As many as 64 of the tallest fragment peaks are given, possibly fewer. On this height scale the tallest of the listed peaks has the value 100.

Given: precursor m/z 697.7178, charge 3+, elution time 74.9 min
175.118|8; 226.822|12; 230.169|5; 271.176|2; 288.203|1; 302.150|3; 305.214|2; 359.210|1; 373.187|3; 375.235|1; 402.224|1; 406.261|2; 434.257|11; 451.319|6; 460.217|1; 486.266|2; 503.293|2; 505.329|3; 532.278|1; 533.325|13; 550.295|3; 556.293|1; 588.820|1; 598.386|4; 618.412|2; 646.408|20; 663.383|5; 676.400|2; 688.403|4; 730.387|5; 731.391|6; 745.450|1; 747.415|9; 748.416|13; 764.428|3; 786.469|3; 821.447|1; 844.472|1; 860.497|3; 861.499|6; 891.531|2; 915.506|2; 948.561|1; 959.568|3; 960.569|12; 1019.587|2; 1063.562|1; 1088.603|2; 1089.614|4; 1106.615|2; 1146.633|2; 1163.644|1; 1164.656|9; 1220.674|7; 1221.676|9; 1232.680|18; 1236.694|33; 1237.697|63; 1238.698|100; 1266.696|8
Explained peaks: y_1 at 451.319, y_2 at 598.386, y_4 at 786.469, y_5 at 915.506, b_2 at 550.295, b_3 at 663.383, b_4 at 764.428, b_5 at 821.447, b_7 at 1063.562, b_2-H2O at 532.278, tag ion at 305.214
Ranking: {"(+304.21)-NMLTGQNLESTFK(+304.21)": "very likely"}
Theoretical neutral mass: 2090.1327 Da | Precursor error: -0.5 ppm | Species: Bdellovibrio bacteriovorus | Order not shown by the fragments: N1-M2, Q6-N7, S10-T11
Further peaks fit a co-eluting peptide: (+304.21)-EVIPFGASLR (2+, m/z 696.91): y_1 at 175.118, y_2 at 288.203, y_3 at 375.235, y_5 at 503.293, b_2 at 533.325, b_3 at 646.408, y_7 at 747.415, y_8 at 860.497, y_9 at 959.568

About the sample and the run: Sample origin: Bdellovibrio bacteriovorus HD100. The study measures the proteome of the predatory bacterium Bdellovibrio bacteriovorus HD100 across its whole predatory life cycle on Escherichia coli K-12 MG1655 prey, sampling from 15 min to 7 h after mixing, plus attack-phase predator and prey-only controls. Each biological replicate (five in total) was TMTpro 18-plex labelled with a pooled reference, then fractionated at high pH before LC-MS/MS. Sample details: strain: HD100 and K-12 MG1655; material: cell pellet; genotype: wild type; medium: Ca/HEPES buffer. Protease for the digest: trypsin. Spectrometer: Orbitrap Fusion Lumos.